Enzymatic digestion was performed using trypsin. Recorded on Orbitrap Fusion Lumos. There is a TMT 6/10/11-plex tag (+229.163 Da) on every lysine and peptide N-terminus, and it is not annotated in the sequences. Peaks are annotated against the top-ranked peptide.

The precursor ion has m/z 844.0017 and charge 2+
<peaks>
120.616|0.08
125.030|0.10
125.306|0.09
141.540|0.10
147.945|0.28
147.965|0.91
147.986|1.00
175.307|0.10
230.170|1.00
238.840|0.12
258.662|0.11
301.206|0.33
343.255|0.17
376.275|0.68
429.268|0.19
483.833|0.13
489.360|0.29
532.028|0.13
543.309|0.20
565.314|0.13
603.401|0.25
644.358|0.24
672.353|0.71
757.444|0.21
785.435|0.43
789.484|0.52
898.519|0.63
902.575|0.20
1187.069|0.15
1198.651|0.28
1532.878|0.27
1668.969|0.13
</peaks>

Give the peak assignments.
376.275,y1+ +K
489.360,y2+ +I
603.401,y3+ +N
789.484,y4+ +W
902.575,y5+ +I
301.206,b1+ +A
429.268,b2+ +Q
543.309,b3+ +N
672.353,b4+ +E
785.435,b5+ +L
898.519,b6+ +I
1198.651,b8+ +WN
644.358,a4+
757.444,a5+
230.170,cleaved tag

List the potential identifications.
AQNELIWNIK
Confidence: 99%

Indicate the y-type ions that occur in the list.
y1, y2, y3, y4 and y5.

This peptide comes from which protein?
Poly [ADP-ribose] polymerase (A0A8C0RCY1), residues 313 to 322; number of other genes with the same peptide: 1.